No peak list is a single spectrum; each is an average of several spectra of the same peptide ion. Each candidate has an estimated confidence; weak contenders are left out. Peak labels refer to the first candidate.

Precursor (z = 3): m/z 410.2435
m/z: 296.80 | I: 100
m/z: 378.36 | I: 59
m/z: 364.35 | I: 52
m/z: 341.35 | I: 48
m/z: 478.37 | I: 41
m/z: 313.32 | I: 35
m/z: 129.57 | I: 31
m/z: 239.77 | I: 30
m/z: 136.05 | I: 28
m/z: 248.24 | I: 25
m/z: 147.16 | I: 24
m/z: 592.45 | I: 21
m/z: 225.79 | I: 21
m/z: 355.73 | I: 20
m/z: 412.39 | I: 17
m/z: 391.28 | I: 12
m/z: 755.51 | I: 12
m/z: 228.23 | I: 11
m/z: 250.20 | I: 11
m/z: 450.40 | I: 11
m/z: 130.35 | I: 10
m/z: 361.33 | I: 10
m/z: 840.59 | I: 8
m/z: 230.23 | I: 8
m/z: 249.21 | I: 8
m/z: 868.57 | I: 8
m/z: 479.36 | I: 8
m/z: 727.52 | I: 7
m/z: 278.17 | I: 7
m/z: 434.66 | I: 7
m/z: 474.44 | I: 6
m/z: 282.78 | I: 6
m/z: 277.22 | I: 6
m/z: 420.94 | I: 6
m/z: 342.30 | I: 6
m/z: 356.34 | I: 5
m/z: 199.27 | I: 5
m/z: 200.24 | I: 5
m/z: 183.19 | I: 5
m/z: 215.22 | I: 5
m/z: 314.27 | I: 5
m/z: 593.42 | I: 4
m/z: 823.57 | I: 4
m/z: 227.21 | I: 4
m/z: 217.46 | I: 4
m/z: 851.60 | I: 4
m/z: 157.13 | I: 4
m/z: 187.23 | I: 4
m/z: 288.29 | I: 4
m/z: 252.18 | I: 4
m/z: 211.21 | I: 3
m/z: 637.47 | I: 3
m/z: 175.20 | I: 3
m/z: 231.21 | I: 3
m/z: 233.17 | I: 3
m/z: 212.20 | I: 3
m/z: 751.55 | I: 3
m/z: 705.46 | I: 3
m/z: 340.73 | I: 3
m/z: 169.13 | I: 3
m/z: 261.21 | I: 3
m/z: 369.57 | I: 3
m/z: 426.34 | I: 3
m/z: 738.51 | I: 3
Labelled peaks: 147.16 y1 +K | 248.24 y2 +T | 361.33 y3 +I | 474.44 y4 +L | 637.47 y5 +Y | 751.55 y6 +N | 228.23 b2 +RA | 341.35 b3 +L | 478.37 b4 +H | 239.77 b4++ | 592.45 b5 +N | 296.80 b5++ | 755.51 b6 +Y | 378.36 b6++ | 868.57 b7 +L | 230.23 y2-H2O | 211.21 b2-NH3 | 313.32 a3 | 450.40 a4 | 136.05 imm Y | 479.36 b4 M+1 | 593.42 b5 M+1
Best hit: RALHNYLITK
Conf.: high, 99%
Modified residues: none; Formula: C56H93N17O14; Theoretical neutral mass: 1227.7088 Da; Intensity explained: 61%; Cleavages seen: 8 of 9; Order taken from the database: R1-A2

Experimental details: Source species: Zea mays. Fragmentation was carried out by HCD. Fragment masses are of low resolution, good to about 0.5 m/z.